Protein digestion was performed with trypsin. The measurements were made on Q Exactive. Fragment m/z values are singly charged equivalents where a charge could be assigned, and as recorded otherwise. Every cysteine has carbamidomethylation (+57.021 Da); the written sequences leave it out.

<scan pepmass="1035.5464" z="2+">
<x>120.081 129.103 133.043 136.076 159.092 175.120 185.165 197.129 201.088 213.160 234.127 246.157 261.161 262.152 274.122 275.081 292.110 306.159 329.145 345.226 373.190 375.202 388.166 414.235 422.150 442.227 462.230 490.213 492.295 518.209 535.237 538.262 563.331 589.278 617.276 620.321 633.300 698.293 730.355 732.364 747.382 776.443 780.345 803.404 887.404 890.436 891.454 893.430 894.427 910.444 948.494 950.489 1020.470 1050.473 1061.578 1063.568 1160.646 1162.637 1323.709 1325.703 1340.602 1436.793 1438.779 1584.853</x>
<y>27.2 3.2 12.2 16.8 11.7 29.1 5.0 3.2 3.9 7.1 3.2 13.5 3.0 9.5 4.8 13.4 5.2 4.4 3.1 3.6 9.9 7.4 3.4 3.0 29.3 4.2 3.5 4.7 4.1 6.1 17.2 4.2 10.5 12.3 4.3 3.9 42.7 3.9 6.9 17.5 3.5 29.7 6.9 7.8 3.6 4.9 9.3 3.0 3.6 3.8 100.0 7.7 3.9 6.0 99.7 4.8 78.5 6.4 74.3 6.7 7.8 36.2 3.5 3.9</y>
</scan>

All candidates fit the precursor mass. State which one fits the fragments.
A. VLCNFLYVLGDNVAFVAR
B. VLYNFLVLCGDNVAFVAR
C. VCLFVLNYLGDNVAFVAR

Final answer: A, VLCNFLYVLGDNVAFVAR. Totals of matched b and y ions: 15 for A, 9 for B and 10 for C.

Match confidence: 99%
Marked peaks: 120.081 (Imm-F) | 133.043 (Imm-C(cam)) | 136.076 (Imm-Y) | 175.120 (y1) | 185.165 (a2) | 213.160 (b2) | 246.157 (y2) | 261.161 (internal FL) | 274.122 (internal LC) | 275.081 (internal CN) | 329.145 (internal DNV) | 345.226 (y3) | 373.190 (b3) | 375.202 (internal NFL) | 388.166 (internal LCN) | 422.150 (internal CNF) | 492.295 (y4) | 535.237 (internal LCNF) | 563.331 (y5) | 617.276 (b5-17) | 730.355 (b6-17) | 747.382 (b6) | 776.443 (y7) | 893.430 (b7-17) | 910.444 (b7) | 948.494 (y9) | 1061.578 (y10) | 1160.646 (y11) | 1323.709 (y12) | 1436.793 (y13)